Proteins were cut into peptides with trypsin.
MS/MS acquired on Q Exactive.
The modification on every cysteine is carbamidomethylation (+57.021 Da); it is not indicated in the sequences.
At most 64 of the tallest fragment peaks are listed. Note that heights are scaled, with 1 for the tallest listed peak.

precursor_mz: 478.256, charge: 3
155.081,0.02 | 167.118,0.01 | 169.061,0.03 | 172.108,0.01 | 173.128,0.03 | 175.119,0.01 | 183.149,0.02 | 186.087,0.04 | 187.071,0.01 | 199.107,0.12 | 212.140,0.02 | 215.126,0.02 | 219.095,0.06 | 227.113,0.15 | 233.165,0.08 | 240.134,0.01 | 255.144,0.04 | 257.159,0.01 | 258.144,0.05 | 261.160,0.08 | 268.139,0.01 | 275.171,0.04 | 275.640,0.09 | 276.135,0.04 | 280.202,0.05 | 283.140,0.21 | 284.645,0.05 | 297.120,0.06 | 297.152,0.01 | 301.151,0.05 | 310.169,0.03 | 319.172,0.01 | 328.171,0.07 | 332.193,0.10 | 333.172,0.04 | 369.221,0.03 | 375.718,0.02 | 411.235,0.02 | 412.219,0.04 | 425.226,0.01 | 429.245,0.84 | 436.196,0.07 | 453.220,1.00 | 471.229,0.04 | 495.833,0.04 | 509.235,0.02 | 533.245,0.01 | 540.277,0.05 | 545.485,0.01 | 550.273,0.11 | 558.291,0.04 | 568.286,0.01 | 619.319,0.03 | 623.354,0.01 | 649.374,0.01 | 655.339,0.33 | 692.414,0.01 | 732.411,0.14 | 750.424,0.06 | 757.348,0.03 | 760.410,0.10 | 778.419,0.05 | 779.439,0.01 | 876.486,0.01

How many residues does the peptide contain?
It has 13 residues.

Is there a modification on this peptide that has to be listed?
No, none to report.

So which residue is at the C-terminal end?
Lysine, symbol K.

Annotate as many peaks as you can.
[(275.171, "y2+ +QK"), (332.193, "y3+ +G"), (429.245, "y4+ +P"), (215.126, "y4++"), (558.291, "y5+ +E"), (655.339, "y6+ +P"), (328.171, "y6++"), (187.071, "b2+ +EG"), (471.229, "b4+ +QR"), (568.286, "b5+ +P"), (284.645, "b5++"), (333.172, "b6++ +P"), (778.419, "b7+ +L"), (257.159, "y2-H2O+"), (258.144, "y2-NH3+"), (411.235, "y4-H2O+"), (412.219, "y4-NH3+"), (540.277, "y5-H2O+"), (319.172, "y6-H2O++"), (169.061, "b2-H2O+"), (297.120, "b3-H2O+"), (453.220, "b4-H2O+"), (227.113, "b4-H2O++"), (550.273, "b5-H2O+"), (275.640, "b5-H2O++"), (276.135, "b5-NH3++"), (760.410, "b7-H2O+"), (750.424, "a7+"), (155.081, "int(PG)"), (186.087, "int(GQ)"), (283.140, "int(PGQ)"), (509.235, "int(PEPGQ)")]

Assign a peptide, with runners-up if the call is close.
1. EGQRPPLPEPGQK (prob. 0.99)

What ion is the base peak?
You are looking at b4-H2O+ at m/z 453.220, which corresponds to the first 4 residues (EGQR), charge 1+ after loss of water.

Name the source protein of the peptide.
Quinoprotein ethanol dehydrogenase (exaA, Q9Z4J7), residues 419 to 431.

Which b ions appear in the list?
b2, b4, b5, b6 and b7.

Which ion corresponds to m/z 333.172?
For m/z 333.172, the assignment is b6++: the first 6 residues (EGQRPP), charge 2+.